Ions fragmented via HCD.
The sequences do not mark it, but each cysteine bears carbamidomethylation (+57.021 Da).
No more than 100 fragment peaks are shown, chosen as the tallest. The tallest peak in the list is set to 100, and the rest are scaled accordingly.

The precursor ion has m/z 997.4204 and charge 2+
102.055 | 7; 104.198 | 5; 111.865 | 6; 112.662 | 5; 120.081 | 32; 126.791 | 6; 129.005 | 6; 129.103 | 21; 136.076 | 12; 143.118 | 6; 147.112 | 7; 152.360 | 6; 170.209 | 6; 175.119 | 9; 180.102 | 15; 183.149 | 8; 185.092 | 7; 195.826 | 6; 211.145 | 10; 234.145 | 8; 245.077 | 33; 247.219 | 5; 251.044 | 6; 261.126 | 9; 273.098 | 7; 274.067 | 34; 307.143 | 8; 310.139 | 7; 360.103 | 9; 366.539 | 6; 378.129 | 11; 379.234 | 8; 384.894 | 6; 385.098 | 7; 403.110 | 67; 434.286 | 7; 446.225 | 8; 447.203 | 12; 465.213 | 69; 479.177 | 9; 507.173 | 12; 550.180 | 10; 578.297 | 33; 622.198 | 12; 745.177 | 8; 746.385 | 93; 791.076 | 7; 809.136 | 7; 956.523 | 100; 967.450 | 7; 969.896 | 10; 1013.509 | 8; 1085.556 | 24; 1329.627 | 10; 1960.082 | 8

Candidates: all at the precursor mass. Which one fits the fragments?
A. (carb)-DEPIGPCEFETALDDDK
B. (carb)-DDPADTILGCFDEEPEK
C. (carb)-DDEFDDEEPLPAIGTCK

Option C. Matched b and y ion counts: 1 for A, 2 for B and 11 for C.

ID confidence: 0.99
Fragment annotation: 102.055 [imm(E)], 120.081 [imm(F)], 129.103 [y1-H2O], 147.112 [y1], 183.149 [int(PL-CO)], 211.145 [int(PL)], 245.077 [int(DE)], 274.067 [b2], 307.143 [y2], 360.103 [int(DDE)], 378.129 [int(FDD)], 379.234 [int(PLPA)], 385.098 [b3-H2O], 403.110 [b3], 447.203 [y4-H2O], 465.213 [y4], 507.173 [int(DEFD)], 550.180 [b4], 578.297 [y5], 746.385 [y7], 956.523 [y9], 1085.556 [y10], 1329.627 [y12]